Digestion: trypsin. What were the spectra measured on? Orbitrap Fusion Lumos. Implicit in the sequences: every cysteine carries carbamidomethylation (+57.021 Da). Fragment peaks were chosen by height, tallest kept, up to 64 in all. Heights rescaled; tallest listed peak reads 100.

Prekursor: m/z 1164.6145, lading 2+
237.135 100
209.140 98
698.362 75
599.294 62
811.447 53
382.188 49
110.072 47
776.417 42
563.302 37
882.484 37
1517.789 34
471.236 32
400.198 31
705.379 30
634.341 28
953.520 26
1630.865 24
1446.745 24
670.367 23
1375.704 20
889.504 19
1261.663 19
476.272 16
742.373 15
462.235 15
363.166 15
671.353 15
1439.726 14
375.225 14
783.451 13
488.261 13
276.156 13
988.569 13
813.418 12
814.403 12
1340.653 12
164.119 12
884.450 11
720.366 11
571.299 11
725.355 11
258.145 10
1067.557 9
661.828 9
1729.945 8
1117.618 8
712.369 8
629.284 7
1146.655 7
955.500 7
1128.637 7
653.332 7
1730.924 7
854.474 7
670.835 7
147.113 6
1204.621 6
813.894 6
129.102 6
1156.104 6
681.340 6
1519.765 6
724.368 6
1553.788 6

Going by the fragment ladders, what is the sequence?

Given a precursor m/z of 1164.6145 and a charge of 2+, the neutral mass equals 2327.214 Da.

y-ion ladder, read starting at the C-terminus, from H2O plus a proton (19.018):
y1 147.113: +128.095 = K
y2 276.156: +129.043 = E
y3 375.225: +99.069 = V
y4 476.272: +101.047 = T
y5 563.302: +87.030 = S
y6 634.341: +71.039 = A
y7 705.379: +71.038 = A
y8 776.417: +71.038 = A
y9 889.504: +113.087 = L/I
y10 988.569: +99.065 = V
y11 1117.618: +129.049 = E
y13 1261.663: +144.045 = a gap that could be G + S
y14 1375.704: +114.041 = N
y15 1446.745: +71.041 = A
y16 1517.789: +71.044 = A
y17 1630.865: +113.076 = L/I
y18 1729.945: +99.080 = V
Remainder from the last y ion to MH+: 598.28 = an unassigned stretch

Take a proton (1.007) as the start and read the b series from the N-terminus:
b2 237.135: +236.128 = a gap that could be H + V
b3 400.198: +163.063 = Y
b4 471.236: +71.038 = A
b5 599.294: +128.058 = Q
b6 698.362: +99.068 = V
b7 811.447: +113.085 = L/I
b8 882.484: +71.037 = A
b9 953.520: +71.036 = A
b10 1067.557: +114.037 = N
b 1340.653: +273.096 = a gap that could be C(+57.02) + L/I, or S + W
b 1439.726: +99.073 = V

Reading, N- to C-terminus: (236.128 Da)YAQVLAAN(144.045 Da)EVLAAASTVEK (unresolved stretches are given as masses). Any L could be I.

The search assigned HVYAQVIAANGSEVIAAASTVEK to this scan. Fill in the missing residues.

236.128: HV, 236.127 by calculation
144.045: GS, 144.053 by calculation
Calculated mass 2327.212 Da; observed 2327.214 Da.

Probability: 0.99
Interpreted peaks: 110.072 = H immonium; 129.102 = y_1-H2O; 147.113 = y_1; 209.140 = a_2; 237.135 = b_2; 258.145 = y_2-H2O; 276.156 = y_2; 363.166 = YAQ internal; 375.225 = y_3; 382.188 = b_3-H2O; 400.198 = b_3; 462.235 = VYAQ internal; 471.236 = b_4; 476.272 = y_4; 563.302 = y_5; 571.299 = a_5; 599.294 = b_5; 634.341 = y_6; 661.828 = b_13-H2O^2; 670.367 = a_6; 670.835 = b_13^2; 681.340 = b_6-NH3; 698.362 = b_6; 705.379 = y_7; 720.366 = b_14^2; 776.417 = y_8; 783.451 = a_7; 811.447 = b_7; 882.484 = b_8; 889.504 = y_9; 953.520 = b_9; 988.569 = y_10; 1067.557 = b_10; 1117.618 = y_11; 1156.104 = prec-NH3^2; 1261.663 = y_13; 1340.653 = b_13; 1375.704 = y_14; 1439.726 = b_14; 1446.745 = y_15; 1517.789 = y_16; 1630.865 = y_17; 1729.945 = y_18